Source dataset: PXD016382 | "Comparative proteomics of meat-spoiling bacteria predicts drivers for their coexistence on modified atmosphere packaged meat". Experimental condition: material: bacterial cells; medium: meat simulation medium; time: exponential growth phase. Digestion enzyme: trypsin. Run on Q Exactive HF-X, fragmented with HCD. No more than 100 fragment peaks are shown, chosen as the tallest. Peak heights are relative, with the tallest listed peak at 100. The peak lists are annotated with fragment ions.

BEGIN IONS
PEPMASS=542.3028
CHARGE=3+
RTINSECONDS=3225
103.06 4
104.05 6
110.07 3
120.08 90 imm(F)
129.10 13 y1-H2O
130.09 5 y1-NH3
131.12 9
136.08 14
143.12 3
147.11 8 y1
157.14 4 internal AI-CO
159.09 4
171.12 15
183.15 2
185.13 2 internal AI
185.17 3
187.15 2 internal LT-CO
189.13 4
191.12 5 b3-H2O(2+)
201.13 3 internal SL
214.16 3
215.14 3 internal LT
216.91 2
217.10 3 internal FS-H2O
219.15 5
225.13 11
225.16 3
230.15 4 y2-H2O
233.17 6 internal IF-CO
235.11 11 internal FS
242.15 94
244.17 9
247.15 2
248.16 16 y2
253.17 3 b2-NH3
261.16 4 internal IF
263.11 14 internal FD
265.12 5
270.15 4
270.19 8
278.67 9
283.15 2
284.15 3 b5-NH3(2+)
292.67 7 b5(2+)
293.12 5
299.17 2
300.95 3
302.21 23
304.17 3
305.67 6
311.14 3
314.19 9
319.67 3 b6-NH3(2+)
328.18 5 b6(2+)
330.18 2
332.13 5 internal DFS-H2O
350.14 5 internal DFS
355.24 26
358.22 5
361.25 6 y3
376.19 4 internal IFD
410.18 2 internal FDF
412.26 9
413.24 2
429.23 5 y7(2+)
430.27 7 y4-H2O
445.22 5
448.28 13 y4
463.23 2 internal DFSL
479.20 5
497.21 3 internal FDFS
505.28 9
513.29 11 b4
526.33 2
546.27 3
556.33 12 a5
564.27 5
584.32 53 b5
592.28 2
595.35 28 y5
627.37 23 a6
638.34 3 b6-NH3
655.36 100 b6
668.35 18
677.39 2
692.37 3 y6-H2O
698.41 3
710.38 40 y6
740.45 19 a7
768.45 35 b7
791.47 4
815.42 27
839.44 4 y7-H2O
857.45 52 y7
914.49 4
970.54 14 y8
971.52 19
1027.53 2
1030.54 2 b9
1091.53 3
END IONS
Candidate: IRENAAIFDFSLTK (almost certain, 99%)
Modifications: none | Formula: C74H117N19O22 | Precursor error: +15.1 ppm | Explained intensity: 60% | Cleavages seen: 10 of 13 | Precursor neutral mass: 1623.887 Da | Residues the ladder does not order: I1-N4
Another precursor seems to contribute: LGVFYFNPK (2+, m/z 542.80): 171.12: b2, 244.17: y2, 270.19: b3, 358.22: y3, 505.28: y4, 668.35: y5, 815.42: y6, 914.49: y7